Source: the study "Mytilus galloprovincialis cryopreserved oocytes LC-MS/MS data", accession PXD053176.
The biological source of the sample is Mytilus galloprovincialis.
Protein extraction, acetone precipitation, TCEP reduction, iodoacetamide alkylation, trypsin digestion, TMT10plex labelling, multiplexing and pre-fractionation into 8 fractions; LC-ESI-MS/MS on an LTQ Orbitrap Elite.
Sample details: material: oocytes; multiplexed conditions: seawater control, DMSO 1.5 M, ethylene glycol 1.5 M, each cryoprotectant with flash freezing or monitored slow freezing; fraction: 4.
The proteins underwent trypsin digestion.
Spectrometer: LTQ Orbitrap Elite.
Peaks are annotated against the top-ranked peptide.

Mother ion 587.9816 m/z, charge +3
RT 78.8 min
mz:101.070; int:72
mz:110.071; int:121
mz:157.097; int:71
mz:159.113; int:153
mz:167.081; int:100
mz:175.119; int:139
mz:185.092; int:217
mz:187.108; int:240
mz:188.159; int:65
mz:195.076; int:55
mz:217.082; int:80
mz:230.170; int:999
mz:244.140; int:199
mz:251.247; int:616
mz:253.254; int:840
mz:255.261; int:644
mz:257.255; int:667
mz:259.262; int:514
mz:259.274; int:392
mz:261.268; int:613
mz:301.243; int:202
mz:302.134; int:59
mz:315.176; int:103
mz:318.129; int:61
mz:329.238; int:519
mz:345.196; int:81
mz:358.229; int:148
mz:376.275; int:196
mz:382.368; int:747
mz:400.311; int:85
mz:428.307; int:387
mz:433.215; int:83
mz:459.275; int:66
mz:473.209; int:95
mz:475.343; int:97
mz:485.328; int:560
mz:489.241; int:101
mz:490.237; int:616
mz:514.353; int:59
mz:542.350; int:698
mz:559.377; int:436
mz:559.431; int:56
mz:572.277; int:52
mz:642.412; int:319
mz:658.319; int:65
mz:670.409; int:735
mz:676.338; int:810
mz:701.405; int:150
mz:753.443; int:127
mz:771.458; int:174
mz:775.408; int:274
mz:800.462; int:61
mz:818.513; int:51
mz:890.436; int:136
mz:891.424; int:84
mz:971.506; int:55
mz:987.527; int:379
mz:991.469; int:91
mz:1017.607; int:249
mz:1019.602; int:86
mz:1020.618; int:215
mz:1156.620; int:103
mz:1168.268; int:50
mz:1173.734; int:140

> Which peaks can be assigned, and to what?
* 175.119 = y1
* 433.215 = y4
* 490.237 = y5
* 676.338 = y7
* 775.408 = y8
* 890.436 = y9
* 329.238 = b1
* 428.307 = b2
* 485.328 = b3
* 542.350 = b4
* 670.409 = b5
* 771.458 = b6
* 987.527 = b8
* 244.140 = y2-H2O
* 473.209 = y5-NH3
* 572.277 = y6-NH3
* 753.443 = b6-H2O
* 301.243 = a1
* 400.311 = a2
* 514.353 = a4
* 642.412 = a5
* 302.134 = internal-DVS
* 318.129 = internal-TTD
* 101.070 = Q immonium
* 230.170 = tag ion

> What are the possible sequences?
(+229.16)-VVGGQTTDVSVGGNSR
Chance of being right: 99%

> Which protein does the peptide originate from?
Hemicentin (MGAL_10B047027, A0A8B6FU41), residues 372 to 387.